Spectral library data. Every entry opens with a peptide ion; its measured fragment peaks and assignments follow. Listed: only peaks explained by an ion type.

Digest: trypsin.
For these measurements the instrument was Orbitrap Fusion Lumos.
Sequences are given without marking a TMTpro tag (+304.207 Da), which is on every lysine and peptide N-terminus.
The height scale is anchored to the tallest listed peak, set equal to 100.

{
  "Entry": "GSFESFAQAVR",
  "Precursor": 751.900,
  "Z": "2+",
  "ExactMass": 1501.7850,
  "mz_array": [120.081,175.119,328.198,345.224,362.235,449.271,544.321,596.334,691.388,725.378,742.893,778.420,794.399,812.412,907.462,959.477,1030.514,1054.534,1141.565,1158.572,1229.610],
  "intensity_array": [28,62,20,18,23,17,18,19,15,53,36,100,39,64,22,42,57,26,35,33,28],
  "ann": ["immonium F","y1","y3-NH3","y3","b1","b2","y5","b3","y6","b4","prec-H2O^2","y7","b5-H2O","b5","y8","b6","b7","y9","y10","b8","b9"]
}
Match confidence: almost certain, 99%

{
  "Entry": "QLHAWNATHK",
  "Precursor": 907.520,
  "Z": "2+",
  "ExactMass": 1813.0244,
  "mz_array": [433.273,451.319,546.358,588.378,655.419,683.415,689.425,754.450,760.459,874.505,1054.573,1060.578,1131.622,1268.686,1381.758],
  "intensity_array": [85,100,45,49,37,73,48,46,34,32,60,34,44,33,43],
  "ann": ["b1","y1","b2","y2","a3","b3","y3","b4","y4","y5","b6","y6","y7","y8","y9"]
}
Match confidence: almost certain, 99%

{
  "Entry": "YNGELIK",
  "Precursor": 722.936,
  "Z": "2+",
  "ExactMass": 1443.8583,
  "mz_array": [305.213,440.281,451.319,468.277,564.403,582.319,677.486,713.925,768.379,863.550,881.470,977.595,994.552],
  "intensity_array": [30,16,100,22,24,15,12,8,42,16,40,10,30],
  "ann": ["cleaved tag","a1","y1","b1","y2","b2","y3","prec-H2O^2","b4","y5","b5","y6","b6"]
}
Match confidence: almost certain, 98%

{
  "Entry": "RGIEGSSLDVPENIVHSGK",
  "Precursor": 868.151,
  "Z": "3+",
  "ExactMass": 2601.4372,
  "mz_array": [110.071,341.145,357.714,366.719,416.252,454.228,508.340,553.299,595.372,610.332,642.863,659.867,714.424,732.430,760.465,772.914,829.935,831.500,862.481,886.478,936.013,1219.658,1284.727,1285.728,1301.705,1318.726,1658.866,1843.023,1844.030,1871.020,1872.021],
  "intensity_array": [15,27,18,53,10,18,53,9,92,100,23,41,7,83,9,22,66,36,21,36,17,90,8,8,8,36,9,7,9,9,14],
  "ann": ["immonium H","int(PEN)","y4-H2O^2","y4^2","y5^2","int(PENI)","y2","int(PENIV)","y3","b9^2","y9^2","b10^2","y4-H2O","y4","b4","b12^2","b13^2","y5","prec-NH3^3","b14^2","b15^2","b9","y9","y9 isotope","b10-NH3","b10","b13","a15","a15 isotope","b15","b15 isotope"]
}
Match confidence: almost certain, 99%